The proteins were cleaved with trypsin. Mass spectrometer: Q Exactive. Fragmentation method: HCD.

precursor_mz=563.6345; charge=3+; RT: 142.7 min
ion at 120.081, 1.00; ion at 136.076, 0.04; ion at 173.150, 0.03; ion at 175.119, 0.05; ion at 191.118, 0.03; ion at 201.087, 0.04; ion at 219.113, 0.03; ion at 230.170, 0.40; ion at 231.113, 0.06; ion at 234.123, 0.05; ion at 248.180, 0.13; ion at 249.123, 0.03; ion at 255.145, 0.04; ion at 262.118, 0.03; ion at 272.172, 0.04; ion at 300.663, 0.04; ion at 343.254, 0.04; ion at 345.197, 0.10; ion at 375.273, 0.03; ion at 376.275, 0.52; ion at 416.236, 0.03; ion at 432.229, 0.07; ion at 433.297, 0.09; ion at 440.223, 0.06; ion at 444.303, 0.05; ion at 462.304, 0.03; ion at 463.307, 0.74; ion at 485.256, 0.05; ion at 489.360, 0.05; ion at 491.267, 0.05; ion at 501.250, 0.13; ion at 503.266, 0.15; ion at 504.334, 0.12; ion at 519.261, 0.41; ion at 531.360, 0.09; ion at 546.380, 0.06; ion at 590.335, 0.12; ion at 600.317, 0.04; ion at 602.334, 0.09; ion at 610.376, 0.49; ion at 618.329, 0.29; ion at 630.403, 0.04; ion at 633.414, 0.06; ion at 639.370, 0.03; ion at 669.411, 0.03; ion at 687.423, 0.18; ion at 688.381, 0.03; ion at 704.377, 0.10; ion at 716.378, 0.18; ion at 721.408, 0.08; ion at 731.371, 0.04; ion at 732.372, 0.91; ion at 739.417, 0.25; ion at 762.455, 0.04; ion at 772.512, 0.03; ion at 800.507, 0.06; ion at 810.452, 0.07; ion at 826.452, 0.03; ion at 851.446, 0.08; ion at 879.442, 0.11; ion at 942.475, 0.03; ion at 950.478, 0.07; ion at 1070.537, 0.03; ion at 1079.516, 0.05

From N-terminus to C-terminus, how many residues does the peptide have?
Residues: 11.

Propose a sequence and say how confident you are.
(+229.16)-DSSVNFAEFSK(+229.16)
Probability: 99%

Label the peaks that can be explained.
120.081 imm F; 191.118 int. FA-CO; 201.087 int. AE; 219.113 int. FA; 230.170 tag ion; 234.123 int. NF-CO; 262.118 int. NF; 345.197 b1; 376.275 y1; 432.229 b2; 463.307 y2; 491.267 a3; 501.250 b3-H2O; 519.261 b3; 590.335 a4; 600.317 b4-H2O; 610.376 y3; 618.329 b4; 704.377 a5; 721.408 y4-H2O; 732.372 b5; 739.417 y4; 810.452 y5; 851.446 a6; 879.442 b6; 950.478 b7; 1079.516 b8

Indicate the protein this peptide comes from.
High mobility group protein B2 (HMGB2, P26583), residues 33 to 43.

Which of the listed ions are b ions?
b1, b2, b3, b4, b5, b6, b7 and b8.

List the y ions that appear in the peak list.
y1, y2, y3, y4 and y5.

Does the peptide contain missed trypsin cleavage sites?
None were missed.